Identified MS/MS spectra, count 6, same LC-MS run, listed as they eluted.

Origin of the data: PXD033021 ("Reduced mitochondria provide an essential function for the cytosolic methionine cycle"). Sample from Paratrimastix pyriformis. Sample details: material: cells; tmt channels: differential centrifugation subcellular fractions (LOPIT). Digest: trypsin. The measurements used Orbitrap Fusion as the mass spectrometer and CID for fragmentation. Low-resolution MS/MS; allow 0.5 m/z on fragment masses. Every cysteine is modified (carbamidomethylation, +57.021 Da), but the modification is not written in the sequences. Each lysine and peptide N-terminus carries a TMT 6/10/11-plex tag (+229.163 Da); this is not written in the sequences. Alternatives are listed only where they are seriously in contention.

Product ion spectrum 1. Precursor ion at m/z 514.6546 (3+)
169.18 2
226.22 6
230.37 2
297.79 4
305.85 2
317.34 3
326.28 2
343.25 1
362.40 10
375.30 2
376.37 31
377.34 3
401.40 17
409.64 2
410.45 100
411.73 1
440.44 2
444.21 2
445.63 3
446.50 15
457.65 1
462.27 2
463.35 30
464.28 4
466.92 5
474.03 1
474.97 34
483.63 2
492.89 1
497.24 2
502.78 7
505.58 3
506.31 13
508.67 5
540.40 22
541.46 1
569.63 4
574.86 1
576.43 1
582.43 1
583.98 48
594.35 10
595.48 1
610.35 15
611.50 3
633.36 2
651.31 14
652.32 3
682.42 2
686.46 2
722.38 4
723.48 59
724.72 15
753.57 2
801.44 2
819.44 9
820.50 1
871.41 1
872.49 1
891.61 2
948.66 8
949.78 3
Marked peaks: y1 +K = 376.37, y2 +S = 463.35, y3 +M = 594.35, y3 2+ = 297.79, y4 +G = 651.31, y4 2+ = 326.28, y5 +A = 722.38, y6 +P = 819.44, y6 2+ = 410.45, y7 2+ +L = 466.92, b2 +PI = 440.44, b4 +AV = 610.35, b5 +L = 723.48, b5 2+ = 362.40, b7 +PA = 891.61, b7 2+ = 446.50, b8 +G = 948.66, b8 2+ = 474.97, b9 2+ +M = 540.40, b10 2+ +S = 583.98, y6-H2O = 801.44, y6-H2O 2+ = 401.40, precursor-H2O 3+ = 508.67, y1 13C = 377.34, y2 13C = 464.28, y3 13C = 595.48, b4 13C = 611.50, y4 13C = 652.32, b8 13C = 949.78
Possible identities: {"PIAVLPAGMSK": "99%"}

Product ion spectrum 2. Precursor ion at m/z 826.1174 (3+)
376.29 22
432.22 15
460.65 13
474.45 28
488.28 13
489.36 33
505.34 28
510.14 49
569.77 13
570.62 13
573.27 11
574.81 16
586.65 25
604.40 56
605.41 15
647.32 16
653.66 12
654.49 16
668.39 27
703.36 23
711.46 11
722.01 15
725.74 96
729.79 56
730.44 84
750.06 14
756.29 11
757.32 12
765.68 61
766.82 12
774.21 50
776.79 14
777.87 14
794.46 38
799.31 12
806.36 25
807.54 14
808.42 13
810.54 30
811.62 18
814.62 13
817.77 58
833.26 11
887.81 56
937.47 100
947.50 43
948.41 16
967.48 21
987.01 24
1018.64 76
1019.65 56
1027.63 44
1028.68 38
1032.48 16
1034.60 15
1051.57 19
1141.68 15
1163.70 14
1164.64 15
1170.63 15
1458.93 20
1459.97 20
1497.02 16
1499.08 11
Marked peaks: y1 +K = 376.29, y2 +Q[+0.9840] = 505.34, y3 +V = 604.40, y4 +V = 703.36, y5 +N = 817.77, y7 +PL = 1027.63, y8 +N = 1141.68, y11 +PGY = 1458.93, y11 2+ = 729.79, y12 2+ +A = 765.68, b4 = 647.32, b5 +Y = 810.54, b6 +H = 947.50, b6 2+ = 474.45, b7 +A = 1018.64, b7 2+ = 510.14, b10 2+ +PGY = 668.39, b11 2+ +N = 725.74, b12 2+ +P = 774.21, b14 2+ +LN = 887.81, b15 2+ +V = 937.47, b16 2+ +V = 987.01, y2-NH3 = 488.28, y3 13C = 605.41, b5 13C = 811.62, b6 13C = 948.41, b7 13C = 1019.65, y11 13C = 1459.97
Possible identities: {"FGVNYHAPGYNPLNVVQ[+0.9840]K": "98%"}

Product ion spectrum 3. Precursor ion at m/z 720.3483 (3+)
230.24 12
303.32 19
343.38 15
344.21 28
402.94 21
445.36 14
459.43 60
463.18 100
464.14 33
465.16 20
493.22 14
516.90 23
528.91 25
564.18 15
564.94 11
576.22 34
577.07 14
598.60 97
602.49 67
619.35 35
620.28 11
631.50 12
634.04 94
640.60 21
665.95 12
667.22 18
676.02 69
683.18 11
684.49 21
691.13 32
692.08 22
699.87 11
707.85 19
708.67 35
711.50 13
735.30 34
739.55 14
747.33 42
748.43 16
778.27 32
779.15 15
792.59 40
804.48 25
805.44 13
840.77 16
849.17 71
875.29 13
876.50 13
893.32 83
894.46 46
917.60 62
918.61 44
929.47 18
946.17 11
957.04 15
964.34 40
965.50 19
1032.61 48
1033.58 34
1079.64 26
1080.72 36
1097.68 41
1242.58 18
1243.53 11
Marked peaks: y3 +CQR = 463.18, y4 +I = 576.22, y6 +SD = 778.27, y7 +D = 893.32, y8 +A = 964.34, y9 2+ +Y = 564.18, y10 +D = 1242.58, b3 +EFI = 619.35, b4 +Q = 747.33, b5 +G = 804.48, b6 +I = 917.60, b7 +D = 1032.61, b7 2+ = 516.90, b8 2+ +Y = 598.60, b9 2+ +A = 634.04, b11 2+ +DS = 735.30, b12 2+ +D = 792.59, b13 2+ +I = 849.17, y7-H2O = 875.29, y5 or b10 2+ = 691.13, y3 13C = 464.14, y4 13C = 577.07, b3 13C = 620.28, b4 13C = 748.43, y6 13C = 779.15, b5 13C = 805.44, y7 13C = 894.46, b6 13C = 918.61, y8 13C = 965.50, b7 13C = 1033.58, y10 13C = 1243.53
Possible identities: {"EFIQGIDYADSDICQR": "99%"}

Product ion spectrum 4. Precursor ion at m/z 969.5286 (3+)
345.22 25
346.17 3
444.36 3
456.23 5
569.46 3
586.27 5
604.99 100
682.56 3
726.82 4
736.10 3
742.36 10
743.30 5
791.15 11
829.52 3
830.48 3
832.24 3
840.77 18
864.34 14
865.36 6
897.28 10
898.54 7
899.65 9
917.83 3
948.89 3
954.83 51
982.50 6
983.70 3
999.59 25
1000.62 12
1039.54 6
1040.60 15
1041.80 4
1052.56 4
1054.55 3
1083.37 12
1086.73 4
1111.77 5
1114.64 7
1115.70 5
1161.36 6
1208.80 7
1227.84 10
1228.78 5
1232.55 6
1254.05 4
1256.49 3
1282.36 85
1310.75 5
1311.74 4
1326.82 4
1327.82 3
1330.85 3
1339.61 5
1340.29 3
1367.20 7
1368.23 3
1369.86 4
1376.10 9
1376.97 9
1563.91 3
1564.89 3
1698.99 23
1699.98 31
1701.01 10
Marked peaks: y5 = 586.27, y7 +GV = 742.36, y9 +QE = 999.59, y10 +D = 1114.64, y11 +L = 1227.84, y12 +V = 1326.82, y15 +PFQ = 1698.99, b1 +N[+0.9840] = 345.22, b2 +V = 444.36, b6 = 1208.80, b6 2+ = 604.99, b9 2+ +PFQ = 791.15, b10 2+ +V = 840.77, b11 2+ +L = 897.28, b12 2+ +D = 954.83, b14 2+ +QE = 1083.37, b15 2+ +G = 1111.77, b16 2+ +V = 1161.36, y5-NH3 = 569.46, y9-NH3 = 982.50, y16-H2O 2+ = 898.54, b9-NH3 = 1563.91, y7 13C = 743.30, y9-NH3 13C = 983.70, y9 13C = 1000.62, y10 13C = 1115.70, y11 13C = 1228.78, y12 13C = 1327.82, b9-NH3 13C = 1564.89
Possible identities: {"N[+0.9840]VYEKDPFQVLDQEGVGQLIR": "98%"}

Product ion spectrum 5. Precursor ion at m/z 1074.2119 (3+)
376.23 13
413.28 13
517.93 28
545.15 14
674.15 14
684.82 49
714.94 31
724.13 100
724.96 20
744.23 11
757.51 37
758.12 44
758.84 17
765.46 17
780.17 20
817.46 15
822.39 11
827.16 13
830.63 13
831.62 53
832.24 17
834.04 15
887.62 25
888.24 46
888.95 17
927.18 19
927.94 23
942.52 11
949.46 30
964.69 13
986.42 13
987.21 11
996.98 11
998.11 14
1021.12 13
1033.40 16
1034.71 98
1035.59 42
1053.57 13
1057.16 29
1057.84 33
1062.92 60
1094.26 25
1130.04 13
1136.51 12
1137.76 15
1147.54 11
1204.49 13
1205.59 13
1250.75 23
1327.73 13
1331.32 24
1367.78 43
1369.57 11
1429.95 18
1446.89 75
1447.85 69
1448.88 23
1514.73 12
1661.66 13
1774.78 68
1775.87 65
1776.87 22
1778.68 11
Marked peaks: y1 +K = 376.23, y4 +YIL = 765.46, y7 +PGN[+0.9840] = 1034.71, y7 2+ = 517.93, y9 +DT = 1250.75, y11 +PV = 1446.89, y11 2+ = 724.13, y18 2+ = 1136.51, b6 = 949.46, b8 +PT = 1147.54, b9 +G = 1204.49, b10 +Y = 1367.78, b11 +F = 1514.73, b11 2+ = 758.12, b12 +F = 1661.66, b12 2+ = 831.62, b13 +L = 1774.78, b13 2+ = 888.24, b15 2+ +PV = 986.42, b17 2+ +DT = 1094.26, b12-H2O 2+ = 822.39, y7 13C = 1035.59, y11 13C = 1447.85, b13 13C = 1775.87
Possible identities: {"ESVECDPTGYFFLPVDTPGN[+0.9840]YILK": "95%"}

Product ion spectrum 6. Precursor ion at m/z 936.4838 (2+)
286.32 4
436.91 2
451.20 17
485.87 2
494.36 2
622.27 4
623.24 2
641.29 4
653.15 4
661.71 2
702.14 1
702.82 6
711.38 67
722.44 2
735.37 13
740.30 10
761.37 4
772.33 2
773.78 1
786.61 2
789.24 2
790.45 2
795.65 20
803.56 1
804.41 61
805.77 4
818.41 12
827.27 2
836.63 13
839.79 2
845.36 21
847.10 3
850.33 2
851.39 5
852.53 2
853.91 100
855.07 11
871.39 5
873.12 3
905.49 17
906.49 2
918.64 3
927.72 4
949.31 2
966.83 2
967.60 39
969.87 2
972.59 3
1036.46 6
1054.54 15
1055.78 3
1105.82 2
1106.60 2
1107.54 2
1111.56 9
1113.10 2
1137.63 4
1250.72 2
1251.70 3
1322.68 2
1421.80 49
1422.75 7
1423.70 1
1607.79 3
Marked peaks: y3 +WVF = 451.20, y6 +PNV = 761.37, y8 +SG = 905.49, y10 +TM = 1137.63, y11 +L = 1250.72, b2 +TY = 494.36, b3 +Q = 622.27, b4 +L = 735.37, b5 +T = 836.63, b6 +M = 967.60, b7 +S = 1054.54, b8 +G = 1111.56, b10 +PN = 1322.68, b11 +V = 1421.80, b12 +W = 1607.79, y7 or b5-H2O = 818.41, b3 13C = 623.24, y8 13C = 906.49, b11 13C = 1422.75
Possible identities: {"TYQLTMSGPNVWVF": "99%"}